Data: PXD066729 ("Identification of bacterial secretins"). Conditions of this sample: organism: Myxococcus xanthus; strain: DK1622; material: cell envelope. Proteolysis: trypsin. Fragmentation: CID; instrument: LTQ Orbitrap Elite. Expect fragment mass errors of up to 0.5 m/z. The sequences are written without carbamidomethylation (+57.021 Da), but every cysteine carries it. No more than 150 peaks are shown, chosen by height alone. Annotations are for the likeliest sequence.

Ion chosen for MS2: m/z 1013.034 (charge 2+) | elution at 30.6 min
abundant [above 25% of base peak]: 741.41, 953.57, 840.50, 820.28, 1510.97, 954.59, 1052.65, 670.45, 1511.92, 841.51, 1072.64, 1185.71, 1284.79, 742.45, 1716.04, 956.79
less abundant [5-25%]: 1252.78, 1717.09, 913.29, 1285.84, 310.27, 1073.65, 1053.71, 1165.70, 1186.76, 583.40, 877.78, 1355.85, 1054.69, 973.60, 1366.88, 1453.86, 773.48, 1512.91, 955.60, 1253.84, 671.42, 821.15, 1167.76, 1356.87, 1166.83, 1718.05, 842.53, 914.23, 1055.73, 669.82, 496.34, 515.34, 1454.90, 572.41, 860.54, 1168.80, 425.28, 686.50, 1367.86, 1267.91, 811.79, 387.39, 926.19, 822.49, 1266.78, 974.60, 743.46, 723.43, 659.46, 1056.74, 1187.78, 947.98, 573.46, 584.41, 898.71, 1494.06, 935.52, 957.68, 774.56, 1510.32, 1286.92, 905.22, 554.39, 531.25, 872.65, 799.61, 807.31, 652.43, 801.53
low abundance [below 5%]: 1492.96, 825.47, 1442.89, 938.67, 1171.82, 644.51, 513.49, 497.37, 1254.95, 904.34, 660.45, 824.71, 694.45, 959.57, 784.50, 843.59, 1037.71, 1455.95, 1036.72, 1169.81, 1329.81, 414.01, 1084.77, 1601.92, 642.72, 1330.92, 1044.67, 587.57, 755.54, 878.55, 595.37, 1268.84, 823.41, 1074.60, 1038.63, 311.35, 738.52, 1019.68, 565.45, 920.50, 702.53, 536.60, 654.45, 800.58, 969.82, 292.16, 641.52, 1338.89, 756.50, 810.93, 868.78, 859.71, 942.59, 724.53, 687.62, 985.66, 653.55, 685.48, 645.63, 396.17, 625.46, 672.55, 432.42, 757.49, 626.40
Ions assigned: y2 +YK 310.27; y3 +D 425.28; y4 +A 496.34; y5 +S 583.40; y6 +S 670.45; y7 +A 741.41; y8 +V 840.50; y9 +I 953.57; y10 +V 1052.65; y11 +L 1165.70; y12 +S 1252.78; y13 +N 1366.88; y14 +S 1453.86; y15 +G 1510.97; y16(2+) +K 820.28; y17(2+) +D 877.78; y18(2+) +A 913.29; y19(2+) +S 956.79; b4 387.39; b5 +K 515.34; b6 +G 572.41; b7 +S 659.46; b8 +N 773.48; b9 +S 860.54; b10 +L 973.60; b11 +V 1072.64; b12 +I 1185.71; b13 +V 1284.79; b14 +A 1355.85; b15 +S 1442.89; b18 +SAD 1716.04; y6-H2O 652.43; y7-H2O 723.43; y8-H2O 822.49; y9-H2O 935.52; b6-H2O 554.39; b8-H2O 755.54; b12-H2O 1167.76; b13-H2O 1266.78; b14-NH3 1338.89; a11 1044.67; y5 13C 584.41; y6 13C 671.42; y7-H2O 13C 724.53; y7 13C 742.45; b8 13C 774.56; y8 13C 841.51; y9 13C 954.59; b10 13C 974.60; y10 13C 1053.71; b11 13C 1073.65; y11 13C 1166.83; b12-H2O 13C 1168.80; b12 13C 1186.76; y12 13C 1253.84; b13 13C 1285.84; b14 13C 1356.87; y13 13C 1367.86; y14 13C 1454.90; y15 13C 1511.92; b18 13C 1717.09
Likeliest peptide: ISADKGSNSLVIVASSADYK
Confidence in the match: 99%
Modified residues: none | Molecular formula: C87H145N23O32 | Theoretical neutral mass: 2024.0426 Da | Bond coverage: 18 of 19 | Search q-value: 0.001